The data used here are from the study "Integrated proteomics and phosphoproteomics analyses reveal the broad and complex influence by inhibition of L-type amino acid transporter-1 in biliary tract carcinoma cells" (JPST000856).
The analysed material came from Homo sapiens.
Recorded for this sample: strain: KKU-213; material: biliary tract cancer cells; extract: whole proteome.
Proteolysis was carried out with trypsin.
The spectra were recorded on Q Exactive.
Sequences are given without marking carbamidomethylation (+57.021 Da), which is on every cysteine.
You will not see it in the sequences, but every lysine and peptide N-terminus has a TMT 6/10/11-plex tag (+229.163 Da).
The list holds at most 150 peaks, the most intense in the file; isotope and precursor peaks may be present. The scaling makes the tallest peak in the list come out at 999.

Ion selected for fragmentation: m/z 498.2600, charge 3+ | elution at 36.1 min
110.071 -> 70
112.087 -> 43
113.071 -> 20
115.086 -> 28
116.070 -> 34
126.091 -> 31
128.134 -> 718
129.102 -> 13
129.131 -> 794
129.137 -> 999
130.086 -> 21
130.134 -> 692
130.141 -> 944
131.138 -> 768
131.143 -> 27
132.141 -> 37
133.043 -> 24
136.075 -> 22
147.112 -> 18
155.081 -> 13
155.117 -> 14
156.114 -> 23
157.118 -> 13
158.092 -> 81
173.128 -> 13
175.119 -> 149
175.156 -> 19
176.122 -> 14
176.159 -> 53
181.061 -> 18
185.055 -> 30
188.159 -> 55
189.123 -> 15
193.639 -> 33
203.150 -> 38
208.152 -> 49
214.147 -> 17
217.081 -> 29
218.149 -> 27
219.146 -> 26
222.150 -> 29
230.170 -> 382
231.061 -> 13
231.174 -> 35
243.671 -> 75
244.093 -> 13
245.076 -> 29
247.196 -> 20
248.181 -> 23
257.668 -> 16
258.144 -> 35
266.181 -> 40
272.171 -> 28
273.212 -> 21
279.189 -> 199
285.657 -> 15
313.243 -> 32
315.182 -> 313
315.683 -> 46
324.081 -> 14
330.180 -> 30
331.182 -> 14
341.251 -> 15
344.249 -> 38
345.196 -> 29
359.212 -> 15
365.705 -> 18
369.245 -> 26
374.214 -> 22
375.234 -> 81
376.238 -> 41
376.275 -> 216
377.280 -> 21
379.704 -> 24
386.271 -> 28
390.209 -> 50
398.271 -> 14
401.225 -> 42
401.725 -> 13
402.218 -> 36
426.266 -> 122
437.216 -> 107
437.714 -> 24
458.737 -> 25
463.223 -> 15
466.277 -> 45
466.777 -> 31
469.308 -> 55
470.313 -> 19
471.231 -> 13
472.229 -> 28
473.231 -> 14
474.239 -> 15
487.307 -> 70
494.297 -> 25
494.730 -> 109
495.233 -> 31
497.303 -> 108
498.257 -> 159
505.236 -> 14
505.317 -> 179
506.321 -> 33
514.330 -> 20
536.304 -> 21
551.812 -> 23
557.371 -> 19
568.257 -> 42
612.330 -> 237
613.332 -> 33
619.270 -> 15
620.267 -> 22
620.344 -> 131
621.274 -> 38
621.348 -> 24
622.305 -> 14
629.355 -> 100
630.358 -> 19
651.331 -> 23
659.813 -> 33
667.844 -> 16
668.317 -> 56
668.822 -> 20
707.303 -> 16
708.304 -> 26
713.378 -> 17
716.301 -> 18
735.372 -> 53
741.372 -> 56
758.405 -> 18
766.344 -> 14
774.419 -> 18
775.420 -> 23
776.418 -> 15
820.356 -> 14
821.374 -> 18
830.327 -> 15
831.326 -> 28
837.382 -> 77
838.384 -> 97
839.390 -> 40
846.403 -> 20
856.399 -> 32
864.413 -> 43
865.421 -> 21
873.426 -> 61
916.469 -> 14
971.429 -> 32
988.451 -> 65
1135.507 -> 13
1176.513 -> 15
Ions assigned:
| m/z | ion |
|---|---|
| 376.275 | y1 |
| 505.317 | y2 |
| 620.344 | y3 |
| 735.372 | y4 |
| 864.413 | y5 |
| 386.271 | b1 |
| 193.639 | b1(2+) |
| 222.150 | b2(2+) |
| 514.330 | b3 |
| 257.668 | b3(2+) |
| 629.355 | b4 |
| 315.182 | b4(2+) |
| 758.405 | b5 |
| 379.704 | b5(2+) |
| 873.426 | b6 |
| 437.216 | b6(2+) |
| 988.451 | b7 |
| 494.730 | b7(2+) |
| 487.307 | y2-H2O |
| 846.403 | y5-H2O |
| 426.266 | b2-NH3 |
| 612.330 | b4-NH3 |
| 741.372 | b5-NH3 |
| 856.399 | b6-NH3 |
| 971.429 | b7-NH3 |
| 498.257 | parent(3+) |
| 217.081 | internal DE-CO |
| 231.061 | internal DD |
| 244.093 | internal GAD |
| 245.076 | internal DE |
| 112.087 | immonium R-NH3 |
| 230.170 | cleaved tag |
| 128.134 | tag reporter |
| 129.131 | tag reporter |
| 129.137 | tag reporter |
| 130.134 | tag reporter |
| 130.141 | tag reporter |
| 131.138 | tag reporter |
| 131.143 | tag reporter |
| 132.141 | tag reporter iso1 |
| 231.174 | cleaved tag iso1 |
| 315.683 | b4(2+) iso1 |
| 377.280 | y1 iso1 |
| 437.714 | b6(2+) iso1 |
| 495.233 | b7(2+) iso1 |
| 506.321 | y2 iso1 |
| 613.332 | b4-NH3 iso1 |
| 621.348 | y3 iso1 |
| 630.358 | b4 iso1 |
| 865.421 | y5 iso1 |
Peptide: RGADEDDEK (prob. 99%)
PTMs: only the fixed ones
Elemental formula: C55[13C]8H103N15[15N]2O24
Calculated mass: 1491.7571 Da
Error: +0.7 ppm
Share of listed intensity explained: 72%
Cleavages seen: 8 of 8
Organism: Homo sapiens
Precursor neutral mass: 1491.758 Da